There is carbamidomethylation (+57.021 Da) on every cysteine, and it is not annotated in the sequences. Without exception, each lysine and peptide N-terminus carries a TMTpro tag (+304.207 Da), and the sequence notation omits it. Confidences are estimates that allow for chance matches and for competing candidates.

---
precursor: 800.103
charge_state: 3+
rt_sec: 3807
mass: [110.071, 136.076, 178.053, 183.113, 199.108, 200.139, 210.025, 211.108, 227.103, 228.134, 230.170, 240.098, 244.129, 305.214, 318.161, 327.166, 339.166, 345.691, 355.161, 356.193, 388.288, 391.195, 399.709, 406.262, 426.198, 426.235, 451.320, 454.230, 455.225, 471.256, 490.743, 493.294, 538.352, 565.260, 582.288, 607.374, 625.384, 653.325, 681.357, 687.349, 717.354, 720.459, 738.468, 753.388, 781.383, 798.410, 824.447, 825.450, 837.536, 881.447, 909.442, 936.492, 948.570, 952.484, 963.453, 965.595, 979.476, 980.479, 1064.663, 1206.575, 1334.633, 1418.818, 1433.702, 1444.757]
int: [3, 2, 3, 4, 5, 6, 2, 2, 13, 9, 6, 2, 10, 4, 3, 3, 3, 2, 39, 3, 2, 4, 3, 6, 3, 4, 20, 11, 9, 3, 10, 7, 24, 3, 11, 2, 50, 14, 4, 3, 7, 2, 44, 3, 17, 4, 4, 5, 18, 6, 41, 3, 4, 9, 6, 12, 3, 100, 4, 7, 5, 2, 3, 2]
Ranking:
#1 TSCQQAPEQVQVLSSK (99%)
Intensity explained: 82% | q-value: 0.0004 | Protein: Cholinephosphotransferase 1 (Chpt1, D3YU39) | Neutral mass: 2397.287 Da
Identified fragments: 980.479 b6+, 625.384 y3+, 738.468 y4+, 909.442 b5+, 355.161 PEQ internal, 538.352 y2+, 451.320 y1+, 837.536 y5+, 781.383 b4+, 653.325 b3+, 227.103 PE internal, 965.595 y6+, 454.230 PEQV internal, 582.288 PEQVQ internal, 228.134 QV internal, 952.484 a6+, 493.294 b2+, 1206.575 b8+, 406.262 b1+, 200.139 QV-CO internal, 881.447 a5+, 963.453 b6-NH3+, 199.108 PE-CO internal, 1334.633 b9+, 948.570 y6-NH3+, 305.214 whole tag, 1064.663 y7+, 681.357 PEQVQV internal, 753.388 a4+, 426.198 QAPE internal, 1433.702 b10+, 356.193 QVQ internal, 607.374 y3-H2O+, 720.459 y4-H2O+, 1418.818 y10+

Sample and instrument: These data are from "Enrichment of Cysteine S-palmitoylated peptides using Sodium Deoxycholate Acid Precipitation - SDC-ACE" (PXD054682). Species listed for the study: Acyrthosiphon pisum and Mus musculus. The digesting enzyme was trypsin. Fragmentation = HCD.